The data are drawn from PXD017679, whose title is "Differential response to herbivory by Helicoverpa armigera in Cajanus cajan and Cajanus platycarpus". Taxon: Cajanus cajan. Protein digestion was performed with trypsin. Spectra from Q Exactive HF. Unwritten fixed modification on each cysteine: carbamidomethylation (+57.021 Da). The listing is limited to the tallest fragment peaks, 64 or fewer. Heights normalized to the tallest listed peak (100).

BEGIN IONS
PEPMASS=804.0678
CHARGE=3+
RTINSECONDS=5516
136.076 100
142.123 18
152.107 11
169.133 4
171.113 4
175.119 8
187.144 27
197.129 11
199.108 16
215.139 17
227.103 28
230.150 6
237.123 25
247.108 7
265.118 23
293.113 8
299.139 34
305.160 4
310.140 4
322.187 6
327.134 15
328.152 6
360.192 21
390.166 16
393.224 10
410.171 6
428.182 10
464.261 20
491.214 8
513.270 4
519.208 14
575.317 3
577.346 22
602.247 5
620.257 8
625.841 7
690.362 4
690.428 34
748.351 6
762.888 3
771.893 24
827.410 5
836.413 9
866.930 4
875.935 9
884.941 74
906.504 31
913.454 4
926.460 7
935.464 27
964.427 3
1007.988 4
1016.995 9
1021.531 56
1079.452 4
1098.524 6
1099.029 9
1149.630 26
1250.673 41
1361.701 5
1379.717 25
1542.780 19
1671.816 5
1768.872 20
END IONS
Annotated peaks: nothing assigned
Rank 1: not identified
Measured neutral mass: 2409.182 Da